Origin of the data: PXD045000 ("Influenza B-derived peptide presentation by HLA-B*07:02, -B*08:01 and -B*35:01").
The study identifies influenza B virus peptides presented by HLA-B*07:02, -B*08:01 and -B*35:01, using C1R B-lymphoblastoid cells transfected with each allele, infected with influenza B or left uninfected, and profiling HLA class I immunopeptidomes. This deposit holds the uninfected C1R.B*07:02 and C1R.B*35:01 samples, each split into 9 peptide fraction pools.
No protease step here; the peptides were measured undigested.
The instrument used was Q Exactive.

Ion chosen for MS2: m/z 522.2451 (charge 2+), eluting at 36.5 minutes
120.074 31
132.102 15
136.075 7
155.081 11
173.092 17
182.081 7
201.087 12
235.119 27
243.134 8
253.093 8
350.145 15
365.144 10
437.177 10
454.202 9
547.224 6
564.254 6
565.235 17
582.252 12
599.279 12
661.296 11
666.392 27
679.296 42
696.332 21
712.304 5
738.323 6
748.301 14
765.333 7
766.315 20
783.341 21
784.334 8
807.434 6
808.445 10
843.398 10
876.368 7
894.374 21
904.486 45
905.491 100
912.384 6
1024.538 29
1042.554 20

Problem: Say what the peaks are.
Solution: y1 +L 132.102, y5 599.279, y6 +P 696.332, y7 +F 843.398, b2 +EA 201.087, b8 912.384, y2-NH3 243.134, y5-NH3 582.252, b5-H2O 564.254, b7-H2O 766.315, b8-H2O 894.374, a2 173.092, internal PHD 350.145, internal PHDS 437.177, internal PHDSQ 565.235

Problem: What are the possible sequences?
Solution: EAFPHDSQL 99%

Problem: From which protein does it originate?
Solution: Cleavage and polyadenylation specificity factor subunit 1 (CPSF1, Q10570), residues 875 to 883.

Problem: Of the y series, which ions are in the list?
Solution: y1, y5, y6 and y7.